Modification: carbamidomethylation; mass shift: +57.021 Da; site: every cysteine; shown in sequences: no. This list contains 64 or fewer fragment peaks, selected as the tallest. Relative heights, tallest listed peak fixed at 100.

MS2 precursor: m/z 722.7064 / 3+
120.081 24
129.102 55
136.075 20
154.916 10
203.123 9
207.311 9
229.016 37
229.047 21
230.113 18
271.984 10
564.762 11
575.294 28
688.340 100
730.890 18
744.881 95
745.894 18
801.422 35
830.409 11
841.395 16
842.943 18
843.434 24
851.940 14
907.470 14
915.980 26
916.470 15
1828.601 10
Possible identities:
1) KVFGERFGGGNPELLTQMVS - strong, 90%
Mods: none
Chemical formula: C96H152N26O29S
Precursor mass error: +1.6 ppm
Backbone bonds with an ion: 6 of 19
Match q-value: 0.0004
Species: Homo sapiens
Measured neutral mass: 2165.097 Da
Order taken from the database: K1-N11, P12-E13, M18-S20
Ions assigned: immonium F = 120.081; TQ internal = 230.113; b11(2+) = 575.294; b13(2+) = 688.340; b14(2+) = 744.881; b15(2+) = 801.422; b16-18(2+) = 842.943; b16-17(2+) = 843.434; b16(2+) = 851.940; b17-17(2+) = 907.470; b17(2+) = 915.980

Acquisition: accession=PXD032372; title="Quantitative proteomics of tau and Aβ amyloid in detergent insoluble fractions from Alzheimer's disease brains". Sample source (organism): Homo sapiens. The protein sample was treated with Lys-N for digestion. The mass spectrometer used was Orbitrap Eclipse, with HCD as the fragmentation method.